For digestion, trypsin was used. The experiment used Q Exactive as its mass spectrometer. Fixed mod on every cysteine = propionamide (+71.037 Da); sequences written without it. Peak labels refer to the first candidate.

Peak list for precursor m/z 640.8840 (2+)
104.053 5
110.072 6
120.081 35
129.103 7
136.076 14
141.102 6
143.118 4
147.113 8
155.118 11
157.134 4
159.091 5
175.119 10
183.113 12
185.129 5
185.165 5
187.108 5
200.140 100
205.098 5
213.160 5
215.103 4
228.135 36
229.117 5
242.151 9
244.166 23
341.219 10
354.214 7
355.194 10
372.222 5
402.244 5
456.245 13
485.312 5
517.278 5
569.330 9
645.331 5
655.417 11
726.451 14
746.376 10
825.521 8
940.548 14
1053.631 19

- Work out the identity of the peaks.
  - 200.140: a2
- 228.135: b2
- 244.166: y2
- 1053.631: y10
- 940.548: y9
- 726.451: y7
- 456.245: b4
- 655.417: y6
- 341.219: b3
- 355.194: y3-NH3
- 242.151: internal-LQ
- 147.113: y1
- 825.521: y8
- 129.103: y1-H2O
- 354.214: y3-H2O
- 485.312: y4
- 187.108: internal-DV-CO
- 372.222: y3
- 229.117: internal-LD
- 215.103: internal-DV

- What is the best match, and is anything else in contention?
  NILDVAGLLQPK
Match probability: 99%

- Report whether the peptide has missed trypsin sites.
  The peptide contains none.

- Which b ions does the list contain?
  b2, b3 and b4.